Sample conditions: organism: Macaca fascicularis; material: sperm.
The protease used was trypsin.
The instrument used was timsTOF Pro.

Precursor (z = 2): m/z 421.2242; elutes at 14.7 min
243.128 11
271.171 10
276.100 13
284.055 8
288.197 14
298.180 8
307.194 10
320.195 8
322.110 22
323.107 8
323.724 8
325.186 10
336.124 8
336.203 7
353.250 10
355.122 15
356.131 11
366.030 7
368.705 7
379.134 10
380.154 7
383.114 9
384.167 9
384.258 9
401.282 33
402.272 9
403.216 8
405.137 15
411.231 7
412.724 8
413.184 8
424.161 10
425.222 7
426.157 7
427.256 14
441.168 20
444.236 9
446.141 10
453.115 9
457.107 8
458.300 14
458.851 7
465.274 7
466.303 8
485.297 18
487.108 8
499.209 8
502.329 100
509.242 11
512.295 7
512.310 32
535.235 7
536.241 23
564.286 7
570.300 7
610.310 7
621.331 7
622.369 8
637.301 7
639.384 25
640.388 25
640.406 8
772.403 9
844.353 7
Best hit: SDHTLLR
Posterior probability: 0.95
Modified residues: none
Theoretical neutral mass: 840.4454 Da
Mass error: -13.7 ppm
Intensity explained: 38%
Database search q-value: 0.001
Observed mass: 840.434 Da
Peptide ends: one end was not made by the enzyme
Residues the ladder does not order: S1-D2, L6-R7
Annotation: 288.20 -> y2, 401.28 -> y3, 502.33 -> y4, 639.38 -> y5, 320.20 -> y5^2, 441.17 -> b4, 271.17 -> y2-NH3, 384.26 -> y3-NH3, 485.30 -> y4-NH3, 368.71 -> y6-H2O^2, 322.11 -> b3-H2O, 536.24 -> b5-H2O, 465.27 -> HTLL internal